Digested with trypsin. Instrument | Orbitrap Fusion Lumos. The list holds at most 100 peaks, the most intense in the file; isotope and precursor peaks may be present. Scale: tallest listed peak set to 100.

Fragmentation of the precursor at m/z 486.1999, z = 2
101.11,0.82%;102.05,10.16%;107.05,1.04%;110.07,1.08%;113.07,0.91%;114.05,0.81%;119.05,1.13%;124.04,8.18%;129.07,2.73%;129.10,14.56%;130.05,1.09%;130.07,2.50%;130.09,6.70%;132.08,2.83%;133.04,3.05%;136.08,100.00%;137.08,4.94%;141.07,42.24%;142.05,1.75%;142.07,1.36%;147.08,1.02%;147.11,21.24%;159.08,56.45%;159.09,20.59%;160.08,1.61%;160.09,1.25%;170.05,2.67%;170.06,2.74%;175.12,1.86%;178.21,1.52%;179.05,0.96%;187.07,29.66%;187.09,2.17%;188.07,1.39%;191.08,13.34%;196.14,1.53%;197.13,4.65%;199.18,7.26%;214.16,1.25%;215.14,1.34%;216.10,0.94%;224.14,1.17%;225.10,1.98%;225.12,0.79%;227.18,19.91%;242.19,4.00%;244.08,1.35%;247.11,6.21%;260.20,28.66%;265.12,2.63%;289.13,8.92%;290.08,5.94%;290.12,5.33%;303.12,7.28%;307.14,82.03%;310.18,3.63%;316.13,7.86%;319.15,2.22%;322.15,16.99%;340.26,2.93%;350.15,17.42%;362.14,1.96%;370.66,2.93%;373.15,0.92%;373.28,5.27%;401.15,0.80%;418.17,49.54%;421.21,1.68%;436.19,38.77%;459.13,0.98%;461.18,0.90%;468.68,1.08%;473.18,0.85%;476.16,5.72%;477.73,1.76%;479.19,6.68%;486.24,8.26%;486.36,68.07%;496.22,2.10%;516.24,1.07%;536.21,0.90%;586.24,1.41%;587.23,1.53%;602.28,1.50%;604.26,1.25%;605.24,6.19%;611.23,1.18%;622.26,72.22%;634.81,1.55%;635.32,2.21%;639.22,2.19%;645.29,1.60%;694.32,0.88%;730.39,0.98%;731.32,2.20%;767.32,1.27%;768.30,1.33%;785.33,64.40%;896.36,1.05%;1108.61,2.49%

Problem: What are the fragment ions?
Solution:
| m/z | ion |
|---|---|
| 147.11 | y1 +K |
| 307.14 | y2 +C[+57.0215] |
| 436.19 | y3 +E |
| 622.26 | y4 +W |
| 785.33 | y5 +Y |
| 187.07 | b2 +GE |
| 536.21 | b4 +YW |
| 129.10 | y1-H2O |
| 130.09 | y1-NH3 |
| 289.13 | y2-H2O |
| 290.12 | y2-NH3 |
| 418.17 | y3-H2O |
| 604.26 | y4-H2O |
| 605.24 | y4-NH3 |
| 303.12 | y4-NH3++ |
| 767.32 | y5-H2O |
| 768.30 | y5-NH3 |
| 896.36 | y6-H2O |
| 159.08 | a2 |
| 290.08 | int. EC[+57.0215] |
| 316.13 | int. WE |
| 322.15 | int. YW-CO |
| 350.15 | int. YW |
| 461.18 | int. EYW-H2O |
| 476.16 | int. WEC[+57.0215] |
| 479.19 | int. EYW |
| 639.22 | int. YWEC[+57.0215] |
| 101.11 | immonium K |
| 102.05 | immonium E |
| 133.04 | immonium C(cam) |
| 136.08 | immonium Y |
| 159.09 | immonium W |
| 137.08 | immonium Y isotope |
| 160.08 | a2 isotope |
| 160.09 | immonium W isotope |
| 188.07 | b2 isotope |

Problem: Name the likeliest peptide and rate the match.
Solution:
1. GEYWEC[+57.0215]K, 99%

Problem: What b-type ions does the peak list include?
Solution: b2 and b4.

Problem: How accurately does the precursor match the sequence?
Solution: From the calculated m/z, 486.2000, an error of -0.2 ppm follows.

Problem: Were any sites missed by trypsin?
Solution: Missed cleavages: none.